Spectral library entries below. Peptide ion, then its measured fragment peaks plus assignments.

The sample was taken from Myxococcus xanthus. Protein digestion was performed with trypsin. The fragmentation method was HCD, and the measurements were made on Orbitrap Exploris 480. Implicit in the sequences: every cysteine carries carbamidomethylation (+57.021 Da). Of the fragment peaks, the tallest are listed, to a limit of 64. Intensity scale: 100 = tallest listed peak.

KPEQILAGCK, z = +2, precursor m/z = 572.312
290.118 6 y2-NH3
294.167 5
307.146 8 y2
324.146 24
337.185 13 b3-H2O
355.158 11
362.203 6
364.163 26 y3
392.689 6
393.185 8
432.209 6
435.202 30 y4
441.206 8
441.716 27
458.220 7
468.243 7 int. PEQI
471.227 6
478.739 14
479.241 16
485.758 24
508.267 61 y9++
543.320 15
548.288 24 y5
554.276 13
554.766 8
555.274 15
562.793 8
563.303 55 precursor-H2O++
563.801 92 precursor-NH3++
581.325 7 int. PEQIL
590.322 8
596.328 9
600.340 15
652.355 10
661.361 14 y6
671.372 13
672.364 7
703.401 5
709.410 14
743.398 7
748.369 5
759.370 6
771.390 7
772.407 9 y7-NH3
780.447 9 b7
789.429 31 y7
802.410 8
819.417 26
831.455 8
837.475 12 b8
848.405 5
849.417 15
882.411 11
897.425 9
900.451 7 y8-H2O
918.470 44 y8
943.484 8
946.489 15
958.451 6
959.470 10
997.499 14 b9
998.487 13 y9-NH3
1015.525 100 y9
1031.494 5
Estimated probability: 99%